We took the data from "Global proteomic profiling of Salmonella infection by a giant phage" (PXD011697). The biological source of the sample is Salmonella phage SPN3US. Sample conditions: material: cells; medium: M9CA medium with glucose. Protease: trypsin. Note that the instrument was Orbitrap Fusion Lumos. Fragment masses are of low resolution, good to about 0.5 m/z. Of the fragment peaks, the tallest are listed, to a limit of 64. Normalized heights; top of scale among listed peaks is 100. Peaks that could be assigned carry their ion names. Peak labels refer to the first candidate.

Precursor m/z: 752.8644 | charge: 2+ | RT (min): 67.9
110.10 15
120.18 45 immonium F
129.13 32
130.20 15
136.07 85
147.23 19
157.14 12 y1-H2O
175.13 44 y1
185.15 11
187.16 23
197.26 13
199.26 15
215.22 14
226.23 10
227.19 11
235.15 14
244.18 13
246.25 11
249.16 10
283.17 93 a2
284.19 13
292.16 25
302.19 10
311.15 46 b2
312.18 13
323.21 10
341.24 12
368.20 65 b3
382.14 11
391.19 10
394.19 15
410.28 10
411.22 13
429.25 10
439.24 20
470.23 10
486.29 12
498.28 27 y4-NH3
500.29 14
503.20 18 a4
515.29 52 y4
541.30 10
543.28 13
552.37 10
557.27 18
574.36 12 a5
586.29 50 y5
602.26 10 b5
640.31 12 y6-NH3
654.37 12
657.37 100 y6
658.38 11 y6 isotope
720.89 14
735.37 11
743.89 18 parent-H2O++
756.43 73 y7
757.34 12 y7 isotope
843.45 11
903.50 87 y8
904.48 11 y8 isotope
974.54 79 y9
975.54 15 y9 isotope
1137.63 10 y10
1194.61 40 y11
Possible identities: {"YFGYAFVAAPNER": "99%"}
Molecular formula: C72H97N17O19 | Theoretical neutral mass: 1503.7147 Da | Mass error: -0.3 ppm | Intensity explained: 60% | Bond coverage: 9 of 12 | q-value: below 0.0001 | Species: Salmonella phage | Measured neutral mass: 1503.714 Da | Order not fixed by the main ion series: Y1-F2, P10-E12